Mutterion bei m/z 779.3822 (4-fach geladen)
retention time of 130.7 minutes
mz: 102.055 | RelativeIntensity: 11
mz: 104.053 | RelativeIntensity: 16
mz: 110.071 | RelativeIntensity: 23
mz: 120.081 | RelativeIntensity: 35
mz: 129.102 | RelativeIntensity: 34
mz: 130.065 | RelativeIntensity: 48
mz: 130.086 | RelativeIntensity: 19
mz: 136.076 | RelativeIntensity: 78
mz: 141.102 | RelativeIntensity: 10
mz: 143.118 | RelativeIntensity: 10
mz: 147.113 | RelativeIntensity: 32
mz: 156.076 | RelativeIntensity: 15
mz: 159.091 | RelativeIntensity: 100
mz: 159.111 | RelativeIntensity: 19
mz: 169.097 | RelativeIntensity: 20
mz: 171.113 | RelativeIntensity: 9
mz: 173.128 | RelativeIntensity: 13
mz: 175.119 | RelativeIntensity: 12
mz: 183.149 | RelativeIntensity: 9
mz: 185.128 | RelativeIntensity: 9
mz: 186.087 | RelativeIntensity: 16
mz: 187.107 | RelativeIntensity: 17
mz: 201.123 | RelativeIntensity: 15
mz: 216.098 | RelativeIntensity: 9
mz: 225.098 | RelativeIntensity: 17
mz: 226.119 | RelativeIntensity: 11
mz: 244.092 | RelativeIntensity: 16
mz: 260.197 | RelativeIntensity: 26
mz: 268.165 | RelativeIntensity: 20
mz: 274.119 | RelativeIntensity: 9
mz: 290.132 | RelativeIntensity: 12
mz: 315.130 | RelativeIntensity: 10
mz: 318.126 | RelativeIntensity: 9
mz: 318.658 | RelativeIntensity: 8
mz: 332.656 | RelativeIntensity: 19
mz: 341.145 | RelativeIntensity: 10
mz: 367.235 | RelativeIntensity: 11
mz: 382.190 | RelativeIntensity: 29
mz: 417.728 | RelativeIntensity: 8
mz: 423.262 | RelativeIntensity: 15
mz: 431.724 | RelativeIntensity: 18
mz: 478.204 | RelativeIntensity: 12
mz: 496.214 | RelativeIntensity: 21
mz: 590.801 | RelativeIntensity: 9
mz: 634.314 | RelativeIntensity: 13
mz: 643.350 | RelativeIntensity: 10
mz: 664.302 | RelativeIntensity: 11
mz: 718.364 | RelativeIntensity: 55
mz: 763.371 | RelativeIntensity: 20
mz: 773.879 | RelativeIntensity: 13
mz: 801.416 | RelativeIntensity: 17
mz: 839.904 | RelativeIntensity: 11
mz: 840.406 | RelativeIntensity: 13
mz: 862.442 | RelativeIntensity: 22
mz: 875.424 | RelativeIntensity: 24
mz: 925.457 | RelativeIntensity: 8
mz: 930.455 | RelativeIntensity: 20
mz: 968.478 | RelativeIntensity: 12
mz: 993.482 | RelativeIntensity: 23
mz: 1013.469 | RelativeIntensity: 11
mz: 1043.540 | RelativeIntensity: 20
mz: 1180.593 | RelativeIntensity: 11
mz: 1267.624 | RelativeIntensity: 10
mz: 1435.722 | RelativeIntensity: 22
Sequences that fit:
- DKN[+0.9840]HPAVVMWSVANEPASHLESAGYYLK, probability 0.99
Elemental formula: C140H208N36O43S
Theoretical neutral mass: 3113.4917 Da
Error: +2.6 ppm
Intensity explained: 84%
Fragment ions:
mz,ion
102.055,imm(E)
104.053,imm(M)
110.071,imm(H)
129.102,y1-18
130.086,y1-17
136.076,imm(Y)
141.102,int(PA-28)
143.118,int(AV-28)
147.113,y1
159.091,imm(W)
159.111,int(SV-28)
169.097,int(PA)
171.113,int(AV)
186.087,int(AN)
187.107,int(SV)
216.098,int(SAG)
225.098,int(SH)
226.119,b2-18
244.092,int(NE)
260.197,y2
268.165,int(PAV)
274.119,int(WS)
290.132,int(MW-28)
315.130,int(ANE)
318.126,int(MW)
332.656,b6(2+)
341.145,b3-18
367.235,int(PAVV)
382.190,b7(2+)
423.262,y3
431.724,b8(2+)
478.204,b4-18
496.214,b4
590.801,y10(2+)
634.314,y11(2+)
643.350,y5
664.302,b6
718.364,y13(2+)
763.371,b7
773.879,y14-18(2+)
801.416,y7
839.904,y15(2+)
840.406,y15(2+)+i
862.442,b8
875.424,y16(2+)
930.455,y8
968.478,y18(2+)
993.482,b9
1043.540,y9
1180.593,y10
1267.624,y11
1435.722,y13

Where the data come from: Sampled organism(s): Homo sapiens. Sample details: material: breast tumour tissue (FFPE) spiked with super-SILAC mix. The digesting enzyme was trypsin. Fragmentation: HCD.